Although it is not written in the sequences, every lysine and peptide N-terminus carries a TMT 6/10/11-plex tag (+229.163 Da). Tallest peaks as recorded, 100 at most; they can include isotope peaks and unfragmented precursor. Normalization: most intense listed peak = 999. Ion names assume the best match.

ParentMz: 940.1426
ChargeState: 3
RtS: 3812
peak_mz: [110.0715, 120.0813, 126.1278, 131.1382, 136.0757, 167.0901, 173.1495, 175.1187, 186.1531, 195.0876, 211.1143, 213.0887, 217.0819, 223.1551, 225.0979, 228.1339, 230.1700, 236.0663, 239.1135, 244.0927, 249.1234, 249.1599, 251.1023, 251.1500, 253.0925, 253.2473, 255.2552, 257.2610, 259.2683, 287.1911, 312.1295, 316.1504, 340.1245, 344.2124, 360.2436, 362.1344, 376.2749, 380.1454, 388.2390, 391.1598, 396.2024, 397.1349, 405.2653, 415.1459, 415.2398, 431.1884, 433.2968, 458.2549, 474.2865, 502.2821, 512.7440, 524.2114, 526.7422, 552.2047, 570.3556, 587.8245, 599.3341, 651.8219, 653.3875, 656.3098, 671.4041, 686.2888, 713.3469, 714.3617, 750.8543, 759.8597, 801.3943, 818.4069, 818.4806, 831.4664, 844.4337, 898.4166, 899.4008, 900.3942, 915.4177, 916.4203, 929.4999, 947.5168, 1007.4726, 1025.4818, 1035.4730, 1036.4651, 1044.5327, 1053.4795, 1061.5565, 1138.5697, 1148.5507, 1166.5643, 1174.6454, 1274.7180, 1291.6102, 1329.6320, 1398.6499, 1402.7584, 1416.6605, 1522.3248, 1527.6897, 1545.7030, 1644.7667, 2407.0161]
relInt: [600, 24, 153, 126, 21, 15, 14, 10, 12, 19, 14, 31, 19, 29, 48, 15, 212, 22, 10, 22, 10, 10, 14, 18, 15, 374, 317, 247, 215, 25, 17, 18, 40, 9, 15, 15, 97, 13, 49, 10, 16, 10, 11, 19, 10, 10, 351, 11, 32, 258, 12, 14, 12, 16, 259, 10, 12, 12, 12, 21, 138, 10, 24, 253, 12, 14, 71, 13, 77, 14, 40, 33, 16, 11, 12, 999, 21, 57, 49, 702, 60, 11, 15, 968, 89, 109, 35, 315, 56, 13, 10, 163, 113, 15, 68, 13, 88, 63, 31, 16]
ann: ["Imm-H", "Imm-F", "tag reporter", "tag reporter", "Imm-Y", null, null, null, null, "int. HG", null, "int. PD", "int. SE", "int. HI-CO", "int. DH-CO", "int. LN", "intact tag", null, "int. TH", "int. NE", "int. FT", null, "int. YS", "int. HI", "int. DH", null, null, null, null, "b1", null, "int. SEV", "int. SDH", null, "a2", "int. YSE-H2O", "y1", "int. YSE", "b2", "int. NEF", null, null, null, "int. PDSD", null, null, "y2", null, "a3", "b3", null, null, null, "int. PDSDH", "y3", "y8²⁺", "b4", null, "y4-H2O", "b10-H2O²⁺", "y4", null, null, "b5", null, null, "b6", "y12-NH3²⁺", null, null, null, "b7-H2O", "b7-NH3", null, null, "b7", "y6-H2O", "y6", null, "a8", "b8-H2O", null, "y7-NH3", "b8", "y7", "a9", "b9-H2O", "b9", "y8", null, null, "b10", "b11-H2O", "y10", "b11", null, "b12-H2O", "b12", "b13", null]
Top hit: GTNPDSDHIYSEVLNEFTHGK
Conf.: high
Modifications: only the fixed ones; Monoisotopic mass: 2817.3975 Da; Error: +3.0 ppm; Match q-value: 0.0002; From protein: EF-hand domain-containing protein (KIW84_074077, A0A9D4VT33); Protein positions: 68-88; Neutral mass: 2817.406 Da; Stretches of unproven order: E16-F17

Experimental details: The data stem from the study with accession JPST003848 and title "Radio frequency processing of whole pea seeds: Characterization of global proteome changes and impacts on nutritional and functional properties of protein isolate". This sample is of Lathyrus oleraceus subsp. oleraceus origin. Recorded for this sample: material: seed protein isolate. The protease used was trypsin. Run on Q Exactive.